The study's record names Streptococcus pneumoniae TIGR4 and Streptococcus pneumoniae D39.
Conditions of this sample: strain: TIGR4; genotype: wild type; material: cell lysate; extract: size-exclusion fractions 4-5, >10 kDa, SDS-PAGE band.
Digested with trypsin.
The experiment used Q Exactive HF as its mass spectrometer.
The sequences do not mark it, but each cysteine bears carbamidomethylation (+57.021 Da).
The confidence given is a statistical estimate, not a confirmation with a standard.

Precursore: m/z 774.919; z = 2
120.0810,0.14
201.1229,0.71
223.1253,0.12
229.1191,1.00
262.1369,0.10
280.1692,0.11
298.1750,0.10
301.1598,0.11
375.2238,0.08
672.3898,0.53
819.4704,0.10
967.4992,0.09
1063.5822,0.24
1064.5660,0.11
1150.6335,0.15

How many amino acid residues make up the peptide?
It has 14 residues.

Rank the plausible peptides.
DLAVSPFFPTVLDK
Reliability: 99%
Other contenders: n/a

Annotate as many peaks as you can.
262.1369 y2
375.2238 y3
672.3898 y6
819.4704 y7
1063.5822 y9
1150.6335 y10
229.1191 b2
201.1229 a2
298.1750 internal-PTV
120.0810 imm(F)

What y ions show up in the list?
y2, y3, y6, y7, y9 and y10.

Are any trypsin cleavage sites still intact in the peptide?
None.

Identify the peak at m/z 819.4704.
The annotation at m/z 819.4704 is y7, which stands for the last 7 residues (FPTVLDK), charge 1+.